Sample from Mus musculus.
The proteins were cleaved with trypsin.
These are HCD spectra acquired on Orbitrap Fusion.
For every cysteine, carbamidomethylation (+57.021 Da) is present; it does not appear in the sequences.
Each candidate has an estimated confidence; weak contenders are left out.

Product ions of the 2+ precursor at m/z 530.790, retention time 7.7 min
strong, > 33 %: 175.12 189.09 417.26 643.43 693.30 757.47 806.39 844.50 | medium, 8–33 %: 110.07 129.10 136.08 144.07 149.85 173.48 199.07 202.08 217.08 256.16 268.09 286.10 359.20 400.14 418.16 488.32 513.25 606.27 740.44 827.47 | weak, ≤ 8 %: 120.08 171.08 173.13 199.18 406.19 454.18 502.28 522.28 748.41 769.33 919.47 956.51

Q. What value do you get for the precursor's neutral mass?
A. By the relation M = (m/z − 1.00728) × 2, M is 1059.565 Da.

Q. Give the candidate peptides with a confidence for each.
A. DTSNLLK[GG]R
Reliability: firm, 99%

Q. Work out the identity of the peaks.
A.
* 175.12 = y1
* 189.09 = a2
* 199.07 = b2-H2O
* 202.08 = SN internal
* 217.08 = b2
* 286.10 = b3-H2O
* 400.14 = b4-H2O
* 417.26 = y2
* 418.16 = b4
* 643.43 = y4
* 740.44 = y5-NH3
* 757.47 = y5
* 827.47 = y6-NH3
* 844.50 = y6